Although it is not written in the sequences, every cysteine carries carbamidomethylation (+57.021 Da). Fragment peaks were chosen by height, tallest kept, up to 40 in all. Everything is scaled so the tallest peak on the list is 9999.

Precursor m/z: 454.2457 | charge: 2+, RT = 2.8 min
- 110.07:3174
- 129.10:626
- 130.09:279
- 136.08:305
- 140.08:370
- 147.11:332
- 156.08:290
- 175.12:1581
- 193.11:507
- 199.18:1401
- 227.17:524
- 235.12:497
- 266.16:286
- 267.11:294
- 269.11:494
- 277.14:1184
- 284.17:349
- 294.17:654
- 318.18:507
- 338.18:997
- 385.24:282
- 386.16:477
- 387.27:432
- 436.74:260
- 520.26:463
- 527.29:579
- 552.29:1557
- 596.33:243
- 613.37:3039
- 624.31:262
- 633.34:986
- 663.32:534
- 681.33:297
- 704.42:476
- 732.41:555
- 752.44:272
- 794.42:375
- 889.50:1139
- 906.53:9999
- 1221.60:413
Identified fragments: 147.11 (y1+ +K), 284.17 (y2+ +H), 269.11 (b2+ +HM), 624.31 (b5+ +IIE), 129.10 (y1-H2O+), 130.09 (y1-NH3+), 266.16 (y2-H2O+), 110.07 (immonium H)
Potential peptides:
- HMIIEHK, probability 75%
- HMLLEHK, probability 10%
Leucine and isoleucine cannot be told apart here.
Measured neutral mass: 906.477 Da

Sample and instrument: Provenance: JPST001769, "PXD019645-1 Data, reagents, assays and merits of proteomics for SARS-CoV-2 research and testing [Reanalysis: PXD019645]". The digesting enzyme was trypsin. Instrument for these spectra: Orbitrap Fusion Lumos.